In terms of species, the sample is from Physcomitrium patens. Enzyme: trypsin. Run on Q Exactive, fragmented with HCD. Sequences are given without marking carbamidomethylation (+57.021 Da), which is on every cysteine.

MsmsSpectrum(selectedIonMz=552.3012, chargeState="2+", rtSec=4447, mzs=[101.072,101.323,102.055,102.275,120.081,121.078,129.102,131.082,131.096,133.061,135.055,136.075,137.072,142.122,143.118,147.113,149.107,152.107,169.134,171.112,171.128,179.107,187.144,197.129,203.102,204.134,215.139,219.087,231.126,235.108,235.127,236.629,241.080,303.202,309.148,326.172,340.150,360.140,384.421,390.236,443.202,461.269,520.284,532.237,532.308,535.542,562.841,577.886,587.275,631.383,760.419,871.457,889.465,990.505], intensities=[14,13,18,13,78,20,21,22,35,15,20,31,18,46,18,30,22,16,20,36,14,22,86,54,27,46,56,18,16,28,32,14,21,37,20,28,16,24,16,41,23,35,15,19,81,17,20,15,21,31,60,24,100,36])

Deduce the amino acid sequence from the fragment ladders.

The precursor at m/z 552.3012 with charge 2+ has a neutral mass of 1102.588 Da.

y series, read from the C-terminus, beginning at water plus a proton (19.018):
y1 147.113: +128.095 = K
y2 204.134: +57.021 = G
y3 303.202: +99.068 = V
y4 390.236: +87.034 = S
y5 461.269: +71.033 = A
y6 532.308: +71.039 = A
y7 631.383: +99.075 = V
y8 760.419: +129.036 = E
y9 889.465: +129.046 = E
y10 990.505: +101.040 = T
What remains between the final y ion and the whole peptide (MH+)? 113.09 = L/I

Answer: the peptide is LTEEVAASVGK, with calculated mass 1102.587 Da. These steps cannot tell L from I.

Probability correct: 99%
Assignments:
889.465,y9
187.144,a2
532.308,y6
760.419,y8
215.139,b2
197.129,b2-H2O
204.134,y2
390.236,y4
303.202,y3
171.112,int. VA
990.505,y10
461.269,y5
631.383,y7
147.113,y1
326.172,b3-H2O
360.140,int. TEE
871.457,y9-H2O
129.102,y1-H2O
102.055,imm(E)
143.118,int. VA-CO